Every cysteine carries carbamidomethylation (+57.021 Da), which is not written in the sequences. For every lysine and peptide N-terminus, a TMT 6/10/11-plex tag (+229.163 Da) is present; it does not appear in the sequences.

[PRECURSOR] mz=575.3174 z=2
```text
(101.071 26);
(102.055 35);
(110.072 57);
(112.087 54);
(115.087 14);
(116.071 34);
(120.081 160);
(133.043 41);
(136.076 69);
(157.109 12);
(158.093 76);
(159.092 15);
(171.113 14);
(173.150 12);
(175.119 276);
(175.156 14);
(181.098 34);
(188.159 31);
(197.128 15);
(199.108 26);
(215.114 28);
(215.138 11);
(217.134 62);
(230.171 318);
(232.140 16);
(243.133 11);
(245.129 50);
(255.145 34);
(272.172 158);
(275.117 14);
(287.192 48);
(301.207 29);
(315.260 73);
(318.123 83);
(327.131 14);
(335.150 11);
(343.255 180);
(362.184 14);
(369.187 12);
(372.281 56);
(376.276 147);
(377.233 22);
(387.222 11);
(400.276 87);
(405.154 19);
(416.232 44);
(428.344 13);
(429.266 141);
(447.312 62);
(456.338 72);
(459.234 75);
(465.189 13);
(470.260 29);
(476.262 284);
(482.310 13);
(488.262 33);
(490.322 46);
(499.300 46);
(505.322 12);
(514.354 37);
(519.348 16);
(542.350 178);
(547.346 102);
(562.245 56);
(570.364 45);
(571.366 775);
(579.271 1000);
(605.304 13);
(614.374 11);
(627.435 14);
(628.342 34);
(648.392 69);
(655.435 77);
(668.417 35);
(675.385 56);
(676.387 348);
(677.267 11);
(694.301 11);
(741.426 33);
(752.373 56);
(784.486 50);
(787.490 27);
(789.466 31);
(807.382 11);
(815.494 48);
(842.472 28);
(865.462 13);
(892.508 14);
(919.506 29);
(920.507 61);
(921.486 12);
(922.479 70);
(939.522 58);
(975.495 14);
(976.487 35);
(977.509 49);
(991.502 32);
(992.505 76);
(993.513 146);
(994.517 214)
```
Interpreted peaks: 175.119 -> y1 +R, 335.150 -> y2 +C, 579.271 -> y4 +PF, 694.301 -> y5 +D, 807.382 -> y6 +I, 343.255 -> b1 +L, 456.338 -> b2 +I, 571.366 -> b3 +D, 668.417 -> b4 +P, 815.494 -> b5 +F, 157.109 -> y1-18, 158.093 -> y1-17, 318.123 -> y2-17, 465.189 -> y3-17, 562.245 -> y4-17, 677.267 -> y5-17, 315.260 -> a1, 428.344 -> a2, 787.490 -> a5, 112.087 -> imm(R-17), 120.081 -> imm(F), 133.043 -> imm(C(cam)), 230.171 -> cleaved tag
Best match: LIDPFCR, probability 98%
Molecular formula: C49[13C]4H85N12[15N]O13S; Error: -1.1 ppm; Source protein: Ribosomal RNA processing protein 1 homolog B (Rrp1b, Q91YK2); Location: 192-198; Protein's organism: Mus musculus; Order taken from the database: none

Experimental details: This sample is of Mus musculus origin. The sample: material: bone marrow myeloid progenitor cells (Lineage- Sca1- Kit+); genotypes mixed: control (Elp3 floxed) and Elp3-deficient (Elp3 floxed vav-iCre), 3 each. Peptides were produced with trypsin as the protease. Recorded on Q Exactive.